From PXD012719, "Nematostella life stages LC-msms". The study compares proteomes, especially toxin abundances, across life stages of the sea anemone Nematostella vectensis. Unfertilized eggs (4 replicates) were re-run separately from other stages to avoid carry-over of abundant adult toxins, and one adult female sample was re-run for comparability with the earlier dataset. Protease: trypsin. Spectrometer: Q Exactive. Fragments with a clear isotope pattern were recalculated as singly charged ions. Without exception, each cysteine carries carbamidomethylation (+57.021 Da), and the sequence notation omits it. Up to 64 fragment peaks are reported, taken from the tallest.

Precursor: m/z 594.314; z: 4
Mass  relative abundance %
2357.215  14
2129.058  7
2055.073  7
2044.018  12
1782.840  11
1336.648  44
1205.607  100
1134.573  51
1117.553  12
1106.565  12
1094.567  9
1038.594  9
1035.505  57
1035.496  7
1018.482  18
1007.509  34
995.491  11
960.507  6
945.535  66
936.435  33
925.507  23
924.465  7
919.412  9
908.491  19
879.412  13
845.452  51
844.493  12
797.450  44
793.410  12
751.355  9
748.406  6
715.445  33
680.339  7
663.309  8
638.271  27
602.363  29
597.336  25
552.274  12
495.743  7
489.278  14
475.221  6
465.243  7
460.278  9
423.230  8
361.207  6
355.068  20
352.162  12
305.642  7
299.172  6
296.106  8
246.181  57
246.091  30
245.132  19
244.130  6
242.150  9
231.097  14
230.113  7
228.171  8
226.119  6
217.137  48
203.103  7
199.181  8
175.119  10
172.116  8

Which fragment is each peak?
246.181 y2+ +VK
361.207 y3+ +D
460.278 y4+ +V
597.336 y5+ +H
299.172 y5++
797.450 y7+ +SL
925.507 y8+ +Q
1038.594 y9+ +I
244.130 b2+ +KD
638.271 b5+ +CPH
751.355 b6+ +I
879.412 b7+ +Q
936.435 b8+ +G
1035.505 b9+ +V
1134.573 b10+ +V
1205.607 b11+ +A
1336.648 b12+ +M
2129.058 b19+
228.171 y2-H2O+
908.491 y8-NH3+
226.119 b2-H2O+
919.412 b8-NH3+
1018.482 b9-NH3+
1117.553 b10-NH3+
1007.509 a9+
217.137 internal-MI-CO
242.150 internal-IQ
245.132 internal-MI
352.162 internal-HVD
465.243 internal-LHVD

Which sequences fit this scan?
* KDCPHIQGVVAMIQSLHVDVK, probability 99%

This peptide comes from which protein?
UBP-type domain-containing protein (NEMVEDRAFT_v1g239997, A7RQL5), residues 14 to 34.

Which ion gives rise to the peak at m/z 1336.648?
m/z 1336.648 = b12+; the first 12 residues (KDCPHIQGVVAM), charge 1+.

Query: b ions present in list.
b2, b5, b6, b7, b8, b9, b10, b11, b12 and b19.